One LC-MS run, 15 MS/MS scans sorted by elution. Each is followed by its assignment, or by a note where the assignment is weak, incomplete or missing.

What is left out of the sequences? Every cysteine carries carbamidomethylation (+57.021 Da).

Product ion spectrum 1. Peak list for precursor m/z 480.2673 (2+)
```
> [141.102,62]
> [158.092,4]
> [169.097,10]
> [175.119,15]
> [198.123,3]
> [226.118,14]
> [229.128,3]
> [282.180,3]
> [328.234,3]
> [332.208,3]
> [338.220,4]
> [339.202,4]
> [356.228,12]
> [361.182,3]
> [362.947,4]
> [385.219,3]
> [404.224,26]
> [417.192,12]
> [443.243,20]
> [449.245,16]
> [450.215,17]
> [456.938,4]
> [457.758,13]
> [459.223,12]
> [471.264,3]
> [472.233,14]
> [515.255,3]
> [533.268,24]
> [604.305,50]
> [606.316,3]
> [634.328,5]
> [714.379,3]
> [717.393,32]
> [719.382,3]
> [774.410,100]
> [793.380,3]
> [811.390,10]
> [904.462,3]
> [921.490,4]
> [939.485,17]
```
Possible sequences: {"NKVTAEAAR": "50%", "other": "50%"}
Peak assignments: {"y1 +R": 175.119, "y7": 717.393, "b7": 714.379, "y1-NH3": 158.092, "y2-NH3": 229.128, "b2-NH3": 226.118, "prec-H2O(2+)": 471.264}

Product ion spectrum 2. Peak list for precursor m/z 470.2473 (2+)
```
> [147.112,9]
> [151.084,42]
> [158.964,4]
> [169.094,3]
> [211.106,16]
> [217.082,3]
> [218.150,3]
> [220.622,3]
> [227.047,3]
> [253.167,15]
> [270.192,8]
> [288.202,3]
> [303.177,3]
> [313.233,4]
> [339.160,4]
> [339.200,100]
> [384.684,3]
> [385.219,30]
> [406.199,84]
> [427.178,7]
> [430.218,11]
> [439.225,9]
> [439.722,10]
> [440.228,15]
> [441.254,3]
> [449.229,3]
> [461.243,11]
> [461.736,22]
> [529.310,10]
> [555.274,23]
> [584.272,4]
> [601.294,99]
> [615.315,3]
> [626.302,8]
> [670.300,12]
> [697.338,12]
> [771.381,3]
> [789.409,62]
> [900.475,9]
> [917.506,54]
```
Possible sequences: unassigned

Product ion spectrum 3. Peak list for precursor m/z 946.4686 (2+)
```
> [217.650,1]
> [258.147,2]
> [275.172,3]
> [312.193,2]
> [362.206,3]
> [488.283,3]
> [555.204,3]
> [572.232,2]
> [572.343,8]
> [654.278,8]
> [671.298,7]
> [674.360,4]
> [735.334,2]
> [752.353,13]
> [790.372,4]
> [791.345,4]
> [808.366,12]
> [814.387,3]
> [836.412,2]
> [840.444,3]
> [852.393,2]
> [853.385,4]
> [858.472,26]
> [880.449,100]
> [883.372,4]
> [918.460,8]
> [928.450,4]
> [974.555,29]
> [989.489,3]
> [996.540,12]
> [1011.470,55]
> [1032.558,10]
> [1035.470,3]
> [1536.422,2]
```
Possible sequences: not identified

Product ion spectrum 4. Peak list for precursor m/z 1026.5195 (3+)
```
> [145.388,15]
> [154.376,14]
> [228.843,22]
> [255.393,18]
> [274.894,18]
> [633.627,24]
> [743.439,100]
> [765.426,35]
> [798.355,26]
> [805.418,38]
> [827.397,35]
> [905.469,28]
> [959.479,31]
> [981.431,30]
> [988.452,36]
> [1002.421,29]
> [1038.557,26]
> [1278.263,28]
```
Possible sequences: no peptide assigned

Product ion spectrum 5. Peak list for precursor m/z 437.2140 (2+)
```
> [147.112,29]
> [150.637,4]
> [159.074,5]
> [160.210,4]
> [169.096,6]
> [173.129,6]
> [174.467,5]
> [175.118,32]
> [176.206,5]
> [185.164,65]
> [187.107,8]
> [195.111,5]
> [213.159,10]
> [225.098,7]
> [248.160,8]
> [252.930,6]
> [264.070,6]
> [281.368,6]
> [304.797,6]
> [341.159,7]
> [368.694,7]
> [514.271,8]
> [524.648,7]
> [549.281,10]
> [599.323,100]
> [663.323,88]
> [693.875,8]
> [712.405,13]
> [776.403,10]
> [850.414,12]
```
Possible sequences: not identified

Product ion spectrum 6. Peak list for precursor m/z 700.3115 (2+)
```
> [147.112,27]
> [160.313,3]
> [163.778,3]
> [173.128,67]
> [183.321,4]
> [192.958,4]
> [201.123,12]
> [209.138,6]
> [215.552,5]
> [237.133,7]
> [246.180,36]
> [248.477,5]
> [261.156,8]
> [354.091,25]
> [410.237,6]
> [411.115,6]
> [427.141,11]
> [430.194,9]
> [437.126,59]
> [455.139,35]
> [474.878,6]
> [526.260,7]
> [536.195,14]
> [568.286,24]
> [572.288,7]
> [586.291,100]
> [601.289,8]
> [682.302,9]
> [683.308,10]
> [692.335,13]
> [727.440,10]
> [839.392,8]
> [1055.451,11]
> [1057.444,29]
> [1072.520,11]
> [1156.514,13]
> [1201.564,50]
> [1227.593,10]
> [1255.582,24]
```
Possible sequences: no peptide assigned

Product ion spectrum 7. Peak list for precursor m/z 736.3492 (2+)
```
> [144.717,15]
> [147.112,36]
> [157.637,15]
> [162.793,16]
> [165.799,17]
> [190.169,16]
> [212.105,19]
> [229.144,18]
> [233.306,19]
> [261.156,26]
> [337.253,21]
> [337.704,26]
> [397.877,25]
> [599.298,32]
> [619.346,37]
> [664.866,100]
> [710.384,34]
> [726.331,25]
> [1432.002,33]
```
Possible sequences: unknown

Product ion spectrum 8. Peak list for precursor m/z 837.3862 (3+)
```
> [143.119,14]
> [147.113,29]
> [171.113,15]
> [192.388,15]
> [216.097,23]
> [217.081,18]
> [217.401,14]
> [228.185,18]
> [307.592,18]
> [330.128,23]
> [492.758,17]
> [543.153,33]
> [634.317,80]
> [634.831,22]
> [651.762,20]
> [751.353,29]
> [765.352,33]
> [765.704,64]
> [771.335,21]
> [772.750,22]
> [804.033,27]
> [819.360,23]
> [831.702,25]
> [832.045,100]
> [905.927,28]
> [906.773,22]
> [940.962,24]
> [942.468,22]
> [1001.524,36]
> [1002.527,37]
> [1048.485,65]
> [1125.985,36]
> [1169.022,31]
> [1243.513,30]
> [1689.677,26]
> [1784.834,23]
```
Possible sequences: none found

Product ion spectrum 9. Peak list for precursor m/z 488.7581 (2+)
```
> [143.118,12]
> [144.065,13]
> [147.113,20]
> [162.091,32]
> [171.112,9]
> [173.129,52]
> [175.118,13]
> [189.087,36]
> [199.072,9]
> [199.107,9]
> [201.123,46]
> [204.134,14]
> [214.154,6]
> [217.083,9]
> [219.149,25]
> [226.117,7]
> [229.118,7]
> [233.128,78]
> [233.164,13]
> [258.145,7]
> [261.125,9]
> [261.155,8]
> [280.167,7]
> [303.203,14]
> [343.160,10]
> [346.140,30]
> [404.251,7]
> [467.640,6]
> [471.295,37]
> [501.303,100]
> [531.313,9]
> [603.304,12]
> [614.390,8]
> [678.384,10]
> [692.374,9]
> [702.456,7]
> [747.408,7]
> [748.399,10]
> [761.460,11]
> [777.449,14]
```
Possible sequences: no reliable match
Seems to contain ions of: DTFIPTVGK, 2+, precursor 489.27. Ions: y1 147.113, y2 204.134, b2 217.083, y3 303.203, y4 404.251, y5 501.303, y6 614.390, y7 761.460

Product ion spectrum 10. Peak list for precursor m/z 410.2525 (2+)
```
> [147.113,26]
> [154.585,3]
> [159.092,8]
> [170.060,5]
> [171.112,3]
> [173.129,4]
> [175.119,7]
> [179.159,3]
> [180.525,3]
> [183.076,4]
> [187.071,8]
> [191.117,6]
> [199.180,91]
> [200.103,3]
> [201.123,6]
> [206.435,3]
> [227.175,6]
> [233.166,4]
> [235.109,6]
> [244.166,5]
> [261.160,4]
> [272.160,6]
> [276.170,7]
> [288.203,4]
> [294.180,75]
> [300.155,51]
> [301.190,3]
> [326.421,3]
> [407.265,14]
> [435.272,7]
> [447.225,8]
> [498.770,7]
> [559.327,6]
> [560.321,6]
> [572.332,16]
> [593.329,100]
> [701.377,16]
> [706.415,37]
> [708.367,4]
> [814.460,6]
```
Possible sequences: {"LIGEIFK": "70%", "other": "30%"}
Peak assignments: {"y1 +K": 147.113, "y2 +F": 294.180, "y3 +I": 407.265, "y5 +GE": 593.329, "y6 +I": 706.415, "b2 +LI": 227.175, "y2-H2O": 276.170, "a2": 199.180, "int IG": 171.112, "int GE": 187.071, "int IF-CO": 233.166, "int IF": 261.160, "int IGE": 300.155, "int GEIF": 447.225}

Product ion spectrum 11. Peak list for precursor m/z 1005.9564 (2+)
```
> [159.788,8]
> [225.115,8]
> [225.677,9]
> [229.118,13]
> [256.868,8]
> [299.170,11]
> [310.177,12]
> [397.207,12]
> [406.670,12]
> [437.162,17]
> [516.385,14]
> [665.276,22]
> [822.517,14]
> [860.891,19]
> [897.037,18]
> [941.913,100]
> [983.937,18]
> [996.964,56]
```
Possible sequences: no peptide assigned

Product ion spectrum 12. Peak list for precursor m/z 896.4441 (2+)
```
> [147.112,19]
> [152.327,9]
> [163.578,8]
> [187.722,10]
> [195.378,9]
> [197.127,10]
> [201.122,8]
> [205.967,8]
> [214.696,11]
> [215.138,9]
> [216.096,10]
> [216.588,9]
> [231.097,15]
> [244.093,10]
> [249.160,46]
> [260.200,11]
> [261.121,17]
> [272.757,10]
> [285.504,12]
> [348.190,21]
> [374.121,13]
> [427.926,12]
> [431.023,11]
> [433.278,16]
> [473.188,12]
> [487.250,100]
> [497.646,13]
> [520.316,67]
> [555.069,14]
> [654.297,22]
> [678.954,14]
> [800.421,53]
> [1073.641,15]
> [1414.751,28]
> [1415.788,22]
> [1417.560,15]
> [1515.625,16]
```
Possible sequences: {"TEM(ox)PDELAQQIPYIK": "80%", "other": "20%"}
Peak assignments: {"y1 +K": 147.112, "y2 +I": 260.200, "y4 +PY": 520.316, "y9": 1073.641, "y12 +PDE": 1414.751, "b2 +TE": 231.097}

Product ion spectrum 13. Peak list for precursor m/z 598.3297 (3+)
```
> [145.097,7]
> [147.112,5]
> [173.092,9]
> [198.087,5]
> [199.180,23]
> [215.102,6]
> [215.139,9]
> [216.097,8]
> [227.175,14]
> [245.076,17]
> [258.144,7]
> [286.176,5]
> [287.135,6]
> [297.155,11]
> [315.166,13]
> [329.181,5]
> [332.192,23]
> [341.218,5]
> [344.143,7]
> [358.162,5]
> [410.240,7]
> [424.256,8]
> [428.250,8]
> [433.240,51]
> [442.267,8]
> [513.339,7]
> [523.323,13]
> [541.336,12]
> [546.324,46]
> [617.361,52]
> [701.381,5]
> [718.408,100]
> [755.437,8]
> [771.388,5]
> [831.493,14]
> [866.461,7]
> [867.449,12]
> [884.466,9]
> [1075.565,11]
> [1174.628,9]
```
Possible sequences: no confident match

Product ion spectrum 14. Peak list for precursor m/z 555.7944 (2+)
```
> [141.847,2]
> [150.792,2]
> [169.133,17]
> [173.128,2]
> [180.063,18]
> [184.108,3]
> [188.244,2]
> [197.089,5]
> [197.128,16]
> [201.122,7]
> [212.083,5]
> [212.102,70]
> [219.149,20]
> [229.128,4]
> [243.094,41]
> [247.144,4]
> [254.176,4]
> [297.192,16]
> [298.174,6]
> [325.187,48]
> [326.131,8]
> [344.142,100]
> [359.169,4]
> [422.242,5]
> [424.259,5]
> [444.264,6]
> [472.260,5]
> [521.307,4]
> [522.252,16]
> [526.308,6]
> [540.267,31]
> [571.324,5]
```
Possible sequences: no confident match

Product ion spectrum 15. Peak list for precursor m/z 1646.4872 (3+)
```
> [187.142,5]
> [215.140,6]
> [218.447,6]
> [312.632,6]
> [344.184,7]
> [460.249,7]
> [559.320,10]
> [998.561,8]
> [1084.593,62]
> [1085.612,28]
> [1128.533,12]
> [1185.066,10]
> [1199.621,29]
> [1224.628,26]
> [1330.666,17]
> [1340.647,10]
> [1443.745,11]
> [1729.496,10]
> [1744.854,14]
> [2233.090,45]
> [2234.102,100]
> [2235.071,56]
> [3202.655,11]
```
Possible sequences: no reliable match

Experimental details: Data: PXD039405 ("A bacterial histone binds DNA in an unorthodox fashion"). Sample conditions: organism: Bdellovibrio bacteriovorus; material: cells; extract: whole cell extract; method: Q Exactive, HCD, 120 min gradient. Digest: trypsin. How were the ions fragmented? By HCD.